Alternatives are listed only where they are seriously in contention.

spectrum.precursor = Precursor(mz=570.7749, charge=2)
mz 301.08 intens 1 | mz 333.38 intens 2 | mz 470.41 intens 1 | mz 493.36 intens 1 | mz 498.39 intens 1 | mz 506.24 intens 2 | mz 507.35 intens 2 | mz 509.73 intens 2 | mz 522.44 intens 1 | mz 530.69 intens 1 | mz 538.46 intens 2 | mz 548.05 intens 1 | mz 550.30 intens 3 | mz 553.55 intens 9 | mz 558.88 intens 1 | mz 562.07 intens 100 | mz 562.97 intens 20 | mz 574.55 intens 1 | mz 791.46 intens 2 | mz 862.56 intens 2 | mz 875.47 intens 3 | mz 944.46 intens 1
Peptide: QHADDQIASR (fairly confident, 90%)
Mods: none; Chemical formula: C45H73N17O18; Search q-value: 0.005; Source protein: BON domain-containing protein (E0H31_09465, A0A8G2J4S8); Position in protein: 75-84
Ions assigned:
mz 301.08 intens 1 n/a | mz 333.38 intens 2 y3 | mz 470.41 intens 1 n/a | mz 493.36 intens 1 n/a | mz 498.39 intens 1 n/a | mz 506.24 intens 2 n/a | mz 507.35 intens 2 n/a | mz 509.73 intens 2 n/a | mz 522.44 intens 1 n/a | mz 530.69 intens 1 n/a | mz 538.46 intens 2 n/a | mz 548.05 intens 1 n/a | mz 550.30 intens 3 b5-NH3 | mz 553.55 intens 9 n/a | mz 558.88 intens 1 n/a | mz 562.07 intens 100 p-H2O++ | mz 562.97 intens 20 n/a | mz 574.55 intens 1 n/a | mz 791.46 intens 2 n/a | mz 862.56 intens 2 n/a | mz 875.47 intens 3 y8 | mz 944.46 intens 1 n/a

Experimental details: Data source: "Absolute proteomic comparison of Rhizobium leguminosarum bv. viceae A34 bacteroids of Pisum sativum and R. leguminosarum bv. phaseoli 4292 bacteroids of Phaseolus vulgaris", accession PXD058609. Bacteroid proteomes of near isogenic Rhizobium leguminosarum strains were compared between pea nodules (bv. viciae A34) and common bean nodules (bv. phaseoli 4292). Absolute protein abundance was measured with a Hi3 spike-in standard, using three biological replicates each run three times. Experimental condition: material: root nodule bacteroids. The digestion used trypsin. Instrument used: LTQ Orbitrap. Fragmentation used: CID. Expect fragment mass errors of up to 0.5 m/z.